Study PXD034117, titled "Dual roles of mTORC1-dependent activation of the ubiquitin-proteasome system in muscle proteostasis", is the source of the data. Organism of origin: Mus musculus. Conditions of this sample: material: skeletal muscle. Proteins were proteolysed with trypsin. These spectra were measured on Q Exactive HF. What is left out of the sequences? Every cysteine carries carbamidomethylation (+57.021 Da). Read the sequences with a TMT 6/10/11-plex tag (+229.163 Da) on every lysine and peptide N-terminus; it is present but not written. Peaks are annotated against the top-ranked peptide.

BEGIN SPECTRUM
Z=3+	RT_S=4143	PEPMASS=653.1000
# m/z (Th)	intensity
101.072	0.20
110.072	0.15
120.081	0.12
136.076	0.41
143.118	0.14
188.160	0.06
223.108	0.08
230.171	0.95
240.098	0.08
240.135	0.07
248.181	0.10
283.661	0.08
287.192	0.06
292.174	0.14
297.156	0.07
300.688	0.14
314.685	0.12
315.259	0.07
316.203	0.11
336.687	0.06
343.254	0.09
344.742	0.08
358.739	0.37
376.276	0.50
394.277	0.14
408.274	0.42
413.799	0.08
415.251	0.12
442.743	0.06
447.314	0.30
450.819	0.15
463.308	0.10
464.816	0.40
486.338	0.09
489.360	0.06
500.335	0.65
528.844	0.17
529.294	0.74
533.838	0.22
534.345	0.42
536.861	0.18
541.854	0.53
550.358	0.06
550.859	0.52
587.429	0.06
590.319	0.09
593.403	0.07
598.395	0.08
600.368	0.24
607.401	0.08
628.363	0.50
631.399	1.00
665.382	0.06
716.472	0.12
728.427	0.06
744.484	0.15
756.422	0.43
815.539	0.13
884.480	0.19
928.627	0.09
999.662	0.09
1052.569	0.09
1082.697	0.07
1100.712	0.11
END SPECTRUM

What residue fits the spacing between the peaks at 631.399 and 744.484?
Peak-to-peak difference 113.085; matches leucine or isoleucine (L/I), residue mass 113.084.

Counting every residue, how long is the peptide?
The peptide is 12 residues long.

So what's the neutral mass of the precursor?
1956.278 Da. Working: subtract the proton mass 1.00728 from the m/z, then multiply by 3.

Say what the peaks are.
y1+ 376.276
y2+ 447.314
y3+ 534.345
y4+ 631.399
y4++ 316.203
y5+ 744.484
b1+ 587.429
b2+ 716.472
b2++ 358.739
b3+ 815.539
b3++ 408.274
b4+ 928.627
b4++ 464.816
b5+ 999.662
b5++ 500.335
b6+ 1100.712
b6++ 550.859
b7++ 607.401
b6-H2O+ 1082.697
b6-H2O++ 541.854
b7-H2O++ 598.395
tag ion 230.171

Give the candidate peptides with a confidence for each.
1. KEVIATLLPSAK	0.90